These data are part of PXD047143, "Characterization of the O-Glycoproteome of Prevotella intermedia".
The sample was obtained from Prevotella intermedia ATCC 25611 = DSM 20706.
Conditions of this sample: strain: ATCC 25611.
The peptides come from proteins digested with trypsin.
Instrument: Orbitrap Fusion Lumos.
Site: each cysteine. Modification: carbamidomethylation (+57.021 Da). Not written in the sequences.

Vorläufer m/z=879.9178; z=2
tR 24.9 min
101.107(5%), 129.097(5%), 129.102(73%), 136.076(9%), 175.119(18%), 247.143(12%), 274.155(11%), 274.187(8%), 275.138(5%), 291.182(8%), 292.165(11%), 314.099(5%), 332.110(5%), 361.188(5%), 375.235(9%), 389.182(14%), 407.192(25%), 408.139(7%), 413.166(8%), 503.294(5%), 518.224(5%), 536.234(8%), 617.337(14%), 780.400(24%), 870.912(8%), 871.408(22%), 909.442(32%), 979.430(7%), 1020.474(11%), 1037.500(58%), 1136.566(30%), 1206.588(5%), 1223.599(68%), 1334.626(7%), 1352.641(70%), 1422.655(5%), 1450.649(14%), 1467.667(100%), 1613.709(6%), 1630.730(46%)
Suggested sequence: KYN[+0.9840]ESVQEYNQTVR [confident, 99%]
Modified residues: deamidation on N3 | Calculated monoisotopic mass: 1757.8220 Da | Precursor mass error: -0.6 ppm | Intensity explained: 85% | Residues whose order the peaks leave open: none
Peaks accounted for: 101.107 = a1+ | 136.076 = imm. Y | 175.119 = y1+ | 274.155 = b2-H2O+ | 274.187 = y2+ | 275.138 = b2-NH3+ | 292.165 = b2+ | 314.099 = int. N[+0.9840]ES-H2O | 332.110 = int. N[+0.9840]ES | 375.235 = y3+ | 389.182 = b3-H2O+ | 407.192 = b3+ | 408.139 = int. YN[+0.9840]E | 503.294 = y4+ | 518.224 = b4-H2O+ | 536.234 = b4+ | 617.337 = y5+ | 780.400 = y6+ | 870.912 = p-H2O++ | 871.408 = p-NH3++ | 909.442 = y7+ | 979.430 = b8+ | 1020.474 = y8-NH3+ | 1037.500 = y8+ | 1136.566 = y9+ | 1223.599 = y10+ | 1334.626 = y11-H2O+ | 1352.641 = y11+ | 1450.649 = y12-NH3+ | 1467.667 = y12+ | 1613.709 = y13-NH3+ | 1630.730 = y13+